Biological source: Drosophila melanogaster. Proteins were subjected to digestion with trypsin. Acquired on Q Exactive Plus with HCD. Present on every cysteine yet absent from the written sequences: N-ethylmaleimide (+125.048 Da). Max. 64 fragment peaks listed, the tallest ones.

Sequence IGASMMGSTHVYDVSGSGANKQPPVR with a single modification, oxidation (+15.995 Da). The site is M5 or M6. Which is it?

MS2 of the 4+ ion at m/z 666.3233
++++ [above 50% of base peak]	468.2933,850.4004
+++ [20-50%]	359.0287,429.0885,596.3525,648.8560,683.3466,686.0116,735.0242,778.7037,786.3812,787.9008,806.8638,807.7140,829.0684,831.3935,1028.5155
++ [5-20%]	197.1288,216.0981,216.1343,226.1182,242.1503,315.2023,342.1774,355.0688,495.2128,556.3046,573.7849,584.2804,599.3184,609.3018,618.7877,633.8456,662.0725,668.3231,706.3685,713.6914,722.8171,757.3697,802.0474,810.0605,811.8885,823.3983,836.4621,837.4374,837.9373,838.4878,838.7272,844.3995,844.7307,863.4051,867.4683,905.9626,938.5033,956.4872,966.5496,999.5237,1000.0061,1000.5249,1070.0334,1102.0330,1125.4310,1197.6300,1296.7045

Fits M6, not M5: y21+++ at 735.0242 and y21++ at 1102.0330. M6 bears the modification, and the peptide is IGASMM[Oxidation]GSTHVYDVSGSGANKQPPVR.

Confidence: 85%
Also possible: IGASM[Oxidation]MGSTHVYDVSGSGANKQPPVR, probability 15%
Annotation for the first candidate: 197.13: internal-PV | 216.10: internal-GAS | 226.12: internal-QP | 242.15: b3+ | 468.29: y4+ | 495.21: b10++ | 596.35: y5+ | 599.32: y12++ | 648.86: y13++ | 662.07: precursor-NH3++++ | 686.01: y20+++ | 706.37: y14++ | 735.02: y21+++ | 778.70: y22+++ | 787.90: y15++ | 807.71: y23+++ | 831.39: y24+++ | 837.44: y16++ | 837.94: y16++ 13C | 838.49: y7+ | 850.40: y25+++ | 905.96: y17++ | 956.49: y18++ | 966.55: y9+ | 1000.01: y19++ | 1028.52: y20++ | 1070.03: y21-CH4SO++ | 1102.03: y21++ | 1197.63: y12+ | 1296.70: y13+